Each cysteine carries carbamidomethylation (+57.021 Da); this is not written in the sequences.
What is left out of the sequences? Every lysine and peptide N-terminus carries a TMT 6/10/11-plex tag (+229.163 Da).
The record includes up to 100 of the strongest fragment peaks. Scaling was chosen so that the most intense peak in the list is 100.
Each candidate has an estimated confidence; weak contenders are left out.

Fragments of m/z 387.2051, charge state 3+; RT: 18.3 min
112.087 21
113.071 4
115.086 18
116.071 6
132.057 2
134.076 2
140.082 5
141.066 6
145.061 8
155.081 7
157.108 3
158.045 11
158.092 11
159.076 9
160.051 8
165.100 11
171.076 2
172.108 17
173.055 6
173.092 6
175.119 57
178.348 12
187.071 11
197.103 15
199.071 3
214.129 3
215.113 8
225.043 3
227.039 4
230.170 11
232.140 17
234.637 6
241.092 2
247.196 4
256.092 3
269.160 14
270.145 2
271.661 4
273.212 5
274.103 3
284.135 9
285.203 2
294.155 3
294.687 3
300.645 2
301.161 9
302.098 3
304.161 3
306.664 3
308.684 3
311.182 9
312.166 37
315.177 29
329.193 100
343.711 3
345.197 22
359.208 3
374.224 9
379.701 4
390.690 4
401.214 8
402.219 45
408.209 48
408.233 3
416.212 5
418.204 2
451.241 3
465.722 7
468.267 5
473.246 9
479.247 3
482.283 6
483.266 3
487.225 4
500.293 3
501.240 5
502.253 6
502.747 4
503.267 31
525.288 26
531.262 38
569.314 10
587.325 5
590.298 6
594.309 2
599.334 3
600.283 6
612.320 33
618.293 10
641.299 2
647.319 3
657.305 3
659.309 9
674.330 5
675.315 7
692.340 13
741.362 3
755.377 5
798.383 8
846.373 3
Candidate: DGESGRPGR
How sure: very strong, 99%
Mods: only the fixed ones; Theoretical neutral mass: 1158.5944 Da; Explained intensity: 68%; Bonds covered: 8 of 8; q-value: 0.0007; Measured neutral mass: 1158.593 Da; Residues the ladder does not order: none
Ions assigned:
m/z 112.09: immonium R-NH3
m/z 145.06: SG internal
m/z 155.08: PG internal
m/z 157.11: y_1-H2O
m/z 158.09: y_1-NH3
m/z 159.08: GE-CO internal
m/z 165.10: y_3^2
m/z 175.12: y_1
m/z 187.07: GE internal
m/z 214.13: y_2-H2O
m/z 215.11: y_2-NH3
m/z 230.17: cleaved tag
m/z 232.14: y_2
m/z 234.64: y_4-NH3^2
m/z 256.09: GES-H2O internal
m/z 271.66: y_5^2
m/z 274.10: GES internal
m/z 301.16: SGR internal
m/z 306.66: y_6-NH3^2
m/z 311.18: y_3-H2O
m/z 312.17: y_3-NH3
m/z 315.18: y_6^2
m/z 329.19: y_3
m/z 345.20: b_1
m/z 374.22: a_2
m/z 379.70: y_7^2
m/z 402.22: b_2
m/z 408.21: y_8^2
m/z 416.21: b_6^2
m/z 468.27: y_4-NH3
m/z 503.27: a_3
m/z 525.29: y_5-NH3
m/z 531.26: b_3
m/z 590.30: a_4
m/z 600.28: b_4-H2O
m/z 612.32: y_6-NH3
m/z 618.29: b_4
m/z 647.32: a_5
m/z 657.31: b_5-H2O
m/z 675.32: b_5
m/z 741.36: y_7-NH3
m/z 798.38: y_8-NH3

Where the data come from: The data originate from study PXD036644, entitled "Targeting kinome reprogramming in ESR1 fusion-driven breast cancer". The study's record names Homo sapiens and Mus musculus. Experimental condition: material: patient-derived xenograft tumor; clinical group: ER-positive breast cancer; fraction: 04. Protease used: trypsin. The mass spectrometer used was LTQ Orbitrap, with HCD as the fragmentation method.